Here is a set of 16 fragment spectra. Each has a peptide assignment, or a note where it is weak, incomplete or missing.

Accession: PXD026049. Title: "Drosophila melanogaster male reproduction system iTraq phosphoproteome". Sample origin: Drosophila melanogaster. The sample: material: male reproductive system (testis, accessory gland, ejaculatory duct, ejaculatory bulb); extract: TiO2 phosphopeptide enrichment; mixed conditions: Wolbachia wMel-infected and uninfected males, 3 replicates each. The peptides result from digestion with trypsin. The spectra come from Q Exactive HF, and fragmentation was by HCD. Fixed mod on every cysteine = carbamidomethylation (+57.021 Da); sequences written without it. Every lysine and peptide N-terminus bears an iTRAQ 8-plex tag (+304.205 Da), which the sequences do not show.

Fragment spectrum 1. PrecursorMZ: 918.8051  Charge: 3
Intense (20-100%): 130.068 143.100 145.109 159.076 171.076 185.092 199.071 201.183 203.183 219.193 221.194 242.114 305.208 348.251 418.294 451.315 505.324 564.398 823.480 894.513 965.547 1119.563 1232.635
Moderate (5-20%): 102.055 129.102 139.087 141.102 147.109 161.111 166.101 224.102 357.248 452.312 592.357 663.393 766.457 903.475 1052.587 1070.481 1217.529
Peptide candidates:
1) ISSAGS[Phospho]NSELLGTTSAAGSDLK (0.95)
2) ISSAGSNS[Phospho]ELLGTTSAAGSDLK (0.05)
Localization is not certain.
Calculated monoisotopic mass: 2753.3946 Da
Matched intensity: 49%
Backbone bonds with an ion: 12 of 21
Precursor neutral mass: 2753.393 Da
Fragment assignments, assuming the first: b1 = 418.294, y1 = 451.315, y5 = 823.480, y2 = 564.398, y6 = 894.513, cleaved tag = 305.208, b10-H3PO4 = 1232.635, y7 = 965.547, internal SA = 159.076, b2 = 505.324, b9 = 1217.529, b4 = 663.393, y8 = 1052.587, E immonium = 102.055, b3 = 592.357, y4 = 766.457, b8-H2O = 1070.481, b7-H3PO4 = 903.475

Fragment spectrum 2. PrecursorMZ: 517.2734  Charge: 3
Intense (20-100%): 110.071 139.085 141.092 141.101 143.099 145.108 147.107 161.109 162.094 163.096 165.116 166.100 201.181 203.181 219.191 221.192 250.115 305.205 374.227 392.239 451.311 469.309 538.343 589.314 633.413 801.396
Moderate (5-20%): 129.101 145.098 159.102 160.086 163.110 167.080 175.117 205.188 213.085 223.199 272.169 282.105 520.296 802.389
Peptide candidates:
1) SQS[Phospho]PDLSK (0.98)
Calculated monoisotopic mass: 1548.8010 Da
Matched intensity: 22%
Backbone bonds with an ion: 4 of 7
Precursor neutral mass: 1548.798 Da
Fragment assignments: y1 = 451.311, y2 = 538.343, b5-H3PO4 = 801.396, b1 = 392.239, y3-H2O = 633.413, b3-H3PO4 = 589.314, b2 = 520.296

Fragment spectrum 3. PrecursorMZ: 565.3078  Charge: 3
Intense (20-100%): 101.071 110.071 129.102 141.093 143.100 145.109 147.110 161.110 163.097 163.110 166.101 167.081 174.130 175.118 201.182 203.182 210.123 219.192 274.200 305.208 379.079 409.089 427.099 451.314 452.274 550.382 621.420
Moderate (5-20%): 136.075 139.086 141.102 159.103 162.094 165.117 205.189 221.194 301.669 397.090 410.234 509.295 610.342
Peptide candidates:
1) FGTAS[Phospho]PQAVK (0.98)
Calculated monoisotopic mass: 1692.9061 Da
Matched intensity: 21%
Backbone bonds with an ion: 6 of 9
Precursor neutral mass: 1692.902 Da
Fragment assignments: y1 = 451.314, cleaved tag = 305.208, y2 = 550.382, b1 = 452.274, Q immonium = 101.071, y3 = 621.420, b2 = 509.295, b3 = 610.342

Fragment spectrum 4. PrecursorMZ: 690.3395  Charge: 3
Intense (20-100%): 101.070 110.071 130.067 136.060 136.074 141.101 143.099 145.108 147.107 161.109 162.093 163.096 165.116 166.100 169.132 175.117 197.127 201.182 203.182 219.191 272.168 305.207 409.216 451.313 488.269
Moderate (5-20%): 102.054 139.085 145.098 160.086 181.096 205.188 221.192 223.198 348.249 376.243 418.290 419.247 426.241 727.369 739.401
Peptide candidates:
1) NS[Phospho]PATPVYQETAPGPR (0.50)
2) NSPAT[Phospho]PVYQETAPGPR (0.30)
3) NSPATPVY[Phospho]QETAPGPR (0.10)
Localization is not certain.
Precursor neutral mass: 2067.997 Da
Fragment assignments, assuming the first: Y immonium = 136.074, y1 = 175.117, b2-H3PO4 = 488.269, y2 = 272.168, Q immonium = 101.070, y4-NH3 = 409.216, y4 = 426.241, y7 = 727.369, E immonium = 102.054

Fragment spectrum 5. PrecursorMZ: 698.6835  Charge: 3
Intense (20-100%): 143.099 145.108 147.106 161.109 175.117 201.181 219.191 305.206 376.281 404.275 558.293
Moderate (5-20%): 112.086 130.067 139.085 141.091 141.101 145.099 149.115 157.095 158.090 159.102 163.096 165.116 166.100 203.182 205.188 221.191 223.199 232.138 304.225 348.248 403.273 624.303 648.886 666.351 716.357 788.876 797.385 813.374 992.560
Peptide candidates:
1) VPASRPDRDAS[Phospho]PTQGR (0.50)
2) VPAS[Phospho]RPDRDASPTQGR (0.40)
Localization is not certain.
Precursor neutral mass: 2093.029 Da
Fragment assignments, assuming the first: b1 = 404.275, y5 = 558.293, y1 = 175.117, a1 = 376.281, R-NH3 immonium = 112.086, y1-NH3 = 158.090, y2 = 232.138, y8-H3PO4 = 813.374

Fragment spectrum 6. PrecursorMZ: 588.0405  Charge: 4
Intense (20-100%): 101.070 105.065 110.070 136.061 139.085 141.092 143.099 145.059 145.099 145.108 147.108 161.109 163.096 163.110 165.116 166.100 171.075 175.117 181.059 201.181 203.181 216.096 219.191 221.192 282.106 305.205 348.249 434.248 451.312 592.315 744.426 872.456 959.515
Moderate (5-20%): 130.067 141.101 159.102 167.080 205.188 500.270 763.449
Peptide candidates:
1) ETGSGGSTGTLS[Phospho]PTGSHK (0.20)
2) ETGS[Phospho]GGSTGTLSPTGSHK (0.10)
3) ETGSGGSTGTLSPTGS[Phospho]HK (0.10)
4) ETGSGGS[Phospho]TGTLSPTGSHK (0.05)
Localization is not certain.
Precursor neutral mass: 2348.133 Da
Fragment assignments, assuming the first: y1 = 451.312, b1 = 434.248, H immonium = 110.070, b3 = 592.315, y7-H3PO4(2+) = 500.270

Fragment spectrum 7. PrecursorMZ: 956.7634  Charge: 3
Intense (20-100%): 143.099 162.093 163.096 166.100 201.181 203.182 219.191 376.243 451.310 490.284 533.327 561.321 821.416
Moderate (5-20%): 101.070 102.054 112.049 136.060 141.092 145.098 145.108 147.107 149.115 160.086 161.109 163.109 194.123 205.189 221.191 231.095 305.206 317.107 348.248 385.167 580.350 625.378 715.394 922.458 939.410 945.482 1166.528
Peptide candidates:
1) AGGAPGTETESNDIDETGS[Phospho]DEK (0.85)
Calculated monoisotopic mass: 2867.2807 Da
Matched intensity: 44%
Backbone bonds with an ion: 7 of 21
Precursor neutral mass: 2867.268 Da
Fragment assignments: b4 = 561.321, b3 = 490.284, y1 = 451.310, a4 = 533.327, b1 = 376.243, y5-H3PO4 = 821.416, y2 = 580.350, E immonium = 102.054, y8-H3PO4 = 1166.528, cleaved tag = 305.206, b8 = 945.482, y6-H3PO4 = 922.458, internal PGTE = 385.167, a1 = 348.248, internal SND = 317.107, b6 = 715.394

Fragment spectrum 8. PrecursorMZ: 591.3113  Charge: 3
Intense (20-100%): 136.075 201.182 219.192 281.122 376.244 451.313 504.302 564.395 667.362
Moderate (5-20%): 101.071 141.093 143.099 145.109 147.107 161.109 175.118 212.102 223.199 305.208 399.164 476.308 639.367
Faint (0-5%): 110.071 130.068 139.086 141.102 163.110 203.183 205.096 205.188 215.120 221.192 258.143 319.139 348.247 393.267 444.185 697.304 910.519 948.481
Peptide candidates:
1) AQYPNS[Phospho]YLK (0.90)
2) AQYPNSY[Phospho]LK (0.05)
Localization is not certain.
Calculated monoisotopic mass: 1770.9167 Da
Matched intensity: 62%
Backbone bonds with an ion: 5 of 8
Precursor neutral mass: 1770.912 Da
Fragment assignments, assuming the first: Y immonium = 136.075, b2 = 504.302, y1 = 451.313, b1 = 376.244, b3 = 667.362, y2 = 564.395, a3 = 639.367, a2 = 476.308, internal PN = 212.102, cleaved tag = 305.208, Q immonium = 101.071, a1 = 348.247, y5-H3PO4 = 910.519

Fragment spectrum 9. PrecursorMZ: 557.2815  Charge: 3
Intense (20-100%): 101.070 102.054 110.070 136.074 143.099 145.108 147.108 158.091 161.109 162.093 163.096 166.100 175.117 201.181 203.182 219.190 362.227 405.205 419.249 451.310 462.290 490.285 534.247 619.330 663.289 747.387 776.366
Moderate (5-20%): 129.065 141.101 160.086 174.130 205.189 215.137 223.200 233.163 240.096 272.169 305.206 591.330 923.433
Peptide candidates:
1) GGAEQFLEETER (0.99)
Calculated monoisotopic mass: 1668.8262 Da
Matched intensity: 50%
Backbone bonds with an ion: 10 of 11
Precursor neutral mass: 1668.823 Da
Fragment assignments: y1 = 175.117, E immonium = 102.054, b3 = 490.285, b2 = 419.249, y5 = 663.289, Q immonium = 101.070, b5 = 747.387, y6 = 776.366, b4 = 619.330, y4 = 534.247, y3 = 405.205, b1 = 362.227, y1-NH3 = 158.091, a3 = 462.290, y7 = 923.433

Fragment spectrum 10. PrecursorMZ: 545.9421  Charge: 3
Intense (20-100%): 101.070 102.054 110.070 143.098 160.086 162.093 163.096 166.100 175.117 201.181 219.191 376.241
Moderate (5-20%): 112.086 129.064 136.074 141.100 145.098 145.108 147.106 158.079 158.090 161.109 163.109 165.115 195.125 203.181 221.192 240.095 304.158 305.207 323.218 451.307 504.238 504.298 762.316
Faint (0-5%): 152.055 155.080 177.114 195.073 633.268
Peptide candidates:
1) AQQELEEAEER (0.90)
Calculated monoisotopic mass: 1634.8054 Da
Matched intensity: 29%
Backbone bonds with an ion: 7 of 10
Precursor neutral mass: 1634.804 Da
Fragment assignments: y1 = 175.117, b1 = 376.241, E immonium = 102.054, Q immonium = 101.070, cleaved tag = 305.207, y2 = 304.158, b2 = 504.298, y6 = 762.316, R-NH3 immonium = 112.086, y1-NH3 = 158.090, y4 = 504.238, y5 = 633.268

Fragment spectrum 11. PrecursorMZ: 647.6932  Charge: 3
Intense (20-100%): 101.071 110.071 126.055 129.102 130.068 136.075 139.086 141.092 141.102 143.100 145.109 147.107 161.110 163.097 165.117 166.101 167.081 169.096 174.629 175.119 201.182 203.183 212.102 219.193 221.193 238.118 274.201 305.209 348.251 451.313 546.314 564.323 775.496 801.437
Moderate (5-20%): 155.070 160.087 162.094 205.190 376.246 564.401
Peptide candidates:
1) SATPAS[Phospho]PAVPNIK (0.85)
Calculated monoisotopic mass: 1940.0594 Da
Matched intensity: 16%
Backbone bonds with an ion: 4 of 12
Precursor neutral mass: 1940.058 Da
Fragment assignments: y1 = 451.313, b3 = 564.323, b6-H3PO4 = 801.437, b3-H2O = 546.314, y4 = 775.496, y2 = 564.401

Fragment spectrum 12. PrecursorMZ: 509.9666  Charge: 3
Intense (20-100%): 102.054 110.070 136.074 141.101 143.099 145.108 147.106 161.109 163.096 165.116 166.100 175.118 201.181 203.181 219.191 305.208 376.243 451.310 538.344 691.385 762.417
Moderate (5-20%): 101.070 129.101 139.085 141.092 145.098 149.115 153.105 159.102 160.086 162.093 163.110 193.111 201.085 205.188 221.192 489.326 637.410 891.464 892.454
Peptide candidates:
1) ALSDAEVSK (0.99)
Calculated monoisotopic mass: 1526.8765 Da
Matched intensity: 32%
Backbone bonds with an ion: 7 of 8
Precursor neutral mass: 1526.878 Da
Fragment assignments: y2 = 538.344, y1 = 451.310, b1 = 376.243, b4 = 691.385, E immonium = 102.054, cleaved tag = 305.208, b5 = 762.417, b6 = 891.464, b2 = 489.326, y3 = 637.410

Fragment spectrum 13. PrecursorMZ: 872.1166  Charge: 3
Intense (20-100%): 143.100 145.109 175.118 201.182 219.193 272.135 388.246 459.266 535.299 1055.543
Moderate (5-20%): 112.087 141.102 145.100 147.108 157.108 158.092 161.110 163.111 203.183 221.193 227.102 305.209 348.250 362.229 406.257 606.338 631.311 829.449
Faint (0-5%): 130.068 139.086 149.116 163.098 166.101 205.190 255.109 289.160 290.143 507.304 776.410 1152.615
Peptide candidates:
1) TEATS[Phospho]TTTLLRPEVVGDAVNR (0.35)
2) TEAT[Phospho]STTTLLRPEVVGDAVNR (0.25)
3) TEATSTT[Phospho]TLLRPEVVGDAVNR (0.15)
4) TEATST[Phospho]TTLLRPEVVGDAVNR (0.10)
Localization is not certain.
Precursor neutral mass: 2613.328 Da
Fragment assignments, assuming the first: y4 = 459.266, y1 = 175.118, y10 = 1055.543, y2-NH3 = 272.135, b2 = 535.299, R-NH3 immonium = 112.087, b3 = 606.338, b1 = 406.257, y1-NH3 = 158.092, y8 = 829.449, internal PE = 227.102, y6 = 631.311, cleaved tag = 305.209, y1-H2O = 157.108, a2 = 507.304, y2 = 289.160, b5-H3PO4 = 776.410

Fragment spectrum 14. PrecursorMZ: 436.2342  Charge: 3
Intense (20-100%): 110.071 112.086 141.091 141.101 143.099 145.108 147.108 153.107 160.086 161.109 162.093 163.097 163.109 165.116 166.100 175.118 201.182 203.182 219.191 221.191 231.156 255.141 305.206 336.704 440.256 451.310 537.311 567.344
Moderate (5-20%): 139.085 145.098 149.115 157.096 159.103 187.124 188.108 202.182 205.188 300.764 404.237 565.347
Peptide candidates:
1) RQT[Phospho]PPAPR (0.98)
Calculated monoisotopic mass: 1305.6861 Da
Matched intensity: 22%
Backbone bonds with an ion: 4 of 7
Precursor neutral mass: 1305.681 Da
Fragment assignments: y5 = 537.311, y1 = 175.118, y2-NH3 = 255.141, b3-H3PO4(2+) = 336.704, y4 = 440.256, R-NH3 immonium = 112.086, b1(2+) = 231.156

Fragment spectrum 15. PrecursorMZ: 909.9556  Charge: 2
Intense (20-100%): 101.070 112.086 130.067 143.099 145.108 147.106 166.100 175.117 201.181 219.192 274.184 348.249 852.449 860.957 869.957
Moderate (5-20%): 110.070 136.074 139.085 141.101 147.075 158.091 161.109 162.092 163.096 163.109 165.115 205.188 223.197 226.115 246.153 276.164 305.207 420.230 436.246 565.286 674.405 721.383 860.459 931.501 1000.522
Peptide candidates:
1) MERS[Phospho]QEALLTTR (0.90)
Calculated monoisotopic mass: 1817.9014 Da
Matched intensity: 38%
Backbone bonds with an ion: 7 of 11
Precursor neutral mass: 1817.897 Da
Fragment assignments: precursor-H3PO4(2+) = 860.957, y1 = 175.117, R-NH3 immonium = 112.086, Q immonium = 101.070, y1-NH3 = 158.091, y6 = 674.405, cleaved tag = 305.207, y9-H3PO4 = 1000.522, b2 = 565.286, b1 = 436.246, y2 = 276.164, b3 = 721.383, y8 = 931.501

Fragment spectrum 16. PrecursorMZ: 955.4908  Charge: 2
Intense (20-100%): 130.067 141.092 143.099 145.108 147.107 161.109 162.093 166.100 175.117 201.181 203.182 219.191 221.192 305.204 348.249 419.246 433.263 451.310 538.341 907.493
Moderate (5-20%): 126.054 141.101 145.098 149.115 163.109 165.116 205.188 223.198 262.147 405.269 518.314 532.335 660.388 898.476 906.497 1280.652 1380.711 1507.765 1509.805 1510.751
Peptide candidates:
1) QVGAS[Phospho]SGSSGAVSK (0.60)
2) QVGASS[Phospho]GSSGAVSK (0.15)
3) QVGASSGSS[Phospho]GAVSK (0.05)
4) QVGASSGS[Phospho]SGAVSK (0.05)
Localization is not certain.
Precursor neutral mass: 1908.967 Da
Fragment assignments, assuming the first: b1 = 433.263, y1 = 451.310, y2 = 538.341, b2 = 532.335, y12-H3PO4 = 1280.652, precursor-H3PO4(2+) = 906.497, a1 = 405.269, b4 = 660.388